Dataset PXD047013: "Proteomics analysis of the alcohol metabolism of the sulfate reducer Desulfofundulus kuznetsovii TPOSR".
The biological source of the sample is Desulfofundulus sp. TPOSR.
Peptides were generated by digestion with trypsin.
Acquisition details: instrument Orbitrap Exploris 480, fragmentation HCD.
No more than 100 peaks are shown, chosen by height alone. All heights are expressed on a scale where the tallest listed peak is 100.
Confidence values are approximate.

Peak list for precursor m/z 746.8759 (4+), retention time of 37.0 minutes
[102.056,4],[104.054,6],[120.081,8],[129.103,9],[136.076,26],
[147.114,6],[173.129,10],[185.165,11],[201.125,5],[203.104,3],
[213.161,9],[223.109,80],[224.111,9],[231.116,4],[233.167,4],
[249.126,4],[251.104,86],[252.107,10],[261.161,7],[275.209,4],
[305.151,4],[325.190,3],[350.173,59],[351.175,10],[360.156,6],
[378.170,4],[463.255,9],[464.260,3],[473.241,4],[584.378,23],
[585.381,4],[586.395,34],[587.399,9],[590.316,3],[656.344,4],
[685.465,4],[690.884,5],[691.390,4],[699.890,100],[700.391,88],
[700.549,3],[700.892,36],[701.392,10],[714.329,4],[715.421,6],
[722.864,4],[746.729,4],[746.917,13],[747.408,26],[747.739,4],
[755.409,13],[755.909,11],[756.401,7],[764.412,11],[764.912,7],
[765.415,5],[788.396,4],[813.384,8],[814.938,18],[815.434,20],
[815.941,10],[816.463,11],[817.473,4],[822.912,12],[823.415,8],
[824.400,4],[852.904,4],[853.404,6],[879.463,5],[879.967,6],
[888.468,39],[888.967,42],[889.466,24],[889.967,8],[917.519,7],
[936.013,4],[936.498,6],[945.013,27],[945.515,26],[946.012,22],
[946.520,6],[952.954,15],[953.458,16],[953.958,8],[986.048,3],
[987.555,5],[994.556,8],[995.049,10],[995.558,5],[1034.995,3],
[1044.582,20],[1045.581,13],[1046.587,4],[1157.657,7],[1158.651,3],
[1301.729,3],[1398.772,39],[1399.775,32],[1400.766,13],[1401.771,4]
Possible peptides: {"SLGPFEPHRLHLDEM(+15.99)EYTTMPQVLK": "75%"}
Observed mass: 2983.474 Da
Interpreted peaks: {"147.11": "y1", "584.38": "y5", "715.42": "y6", "816.46": "y7", "917.52": "y8", "201.13": "b2", "952.95": "b16^2", "129.10": "y1-H2O", "173.13": "a2", "102.06": "E immonium", "104.05": "M immonium", "120.08": "F immonium", "136.08": "Y immonium", "585.38": "y5 iso1", "817.47": "y7 iso1", "953.46": "b16^2 iso1", "953.96": "b16^2 iso2"}